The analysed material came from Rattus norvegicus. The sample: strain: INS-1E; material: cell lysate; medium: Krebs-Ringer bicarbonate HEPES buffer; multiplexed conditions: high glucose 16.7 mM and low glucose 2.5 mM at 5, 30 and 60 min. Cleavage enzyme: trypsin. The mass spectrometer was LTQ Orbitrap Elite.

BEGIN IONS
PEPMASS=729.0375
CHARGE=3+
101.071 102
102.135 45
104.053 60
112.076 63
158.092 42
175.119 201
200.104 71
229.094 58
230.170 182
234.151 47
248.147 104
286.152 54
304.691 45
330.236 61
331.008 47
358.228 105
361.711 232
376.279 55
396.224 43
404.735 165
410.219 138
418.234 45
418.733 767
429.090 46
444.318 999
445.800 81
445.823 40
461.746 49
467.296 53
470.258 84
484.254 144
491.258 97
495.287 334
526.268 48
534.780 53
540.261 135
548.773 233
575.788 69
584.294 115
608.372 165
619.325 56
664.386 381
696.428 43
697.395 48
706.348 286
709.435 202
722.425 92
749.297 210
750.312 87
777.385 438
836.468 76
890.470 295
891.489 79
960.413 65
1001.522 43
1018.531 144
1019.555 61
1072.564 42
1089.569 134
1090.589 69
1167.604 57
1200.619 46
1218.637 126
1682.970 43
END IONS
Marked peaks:
- 175.119: y1
- 491.258: y4
- 706.348: y6
- 777.385: y7
- 890.470: y8
- 1018.531: y9
- 1089.569: y10
- 358.228: b1
- 495.287: b2
- 248.147: b2++
- 608.372: b3
- 304.691: b3++
- 361.711: b4++
- 836.468: b5
- 418.733: b5++
- 484.254: b6++
- 548.773: b7++
- 584.294: b8++
- 158.092: y1-NH3
- 286.152: y2-NH3
- 410.219: b5-NH3++
- 540.261: b7-NH3++
- 330.236: a1
- 467.296: a2
- 200.104: internal AQ
- 229.094: internal NN
- 101.071: immonium Q
- 104.053: immonium M
- 230.170: cleaved tag
Match: [TMT6plex]-QHLNNMEAQLASQSTQR
P(correct): 0.99
Mods: a TMT 6/10/11-plex tag on the N-terminus; Molecular formula: C86[13C]4H150N29[15N]O31S; Matched intensity: 57%; Backbone bonds with an ion: 13 of 16; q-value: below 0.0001; Protein: Nucleoprotein TPR (Tpr, F1MA98); Protein positions: 906-922; Species: Rattus norvegicus; Neutral mass: 2184.091 Da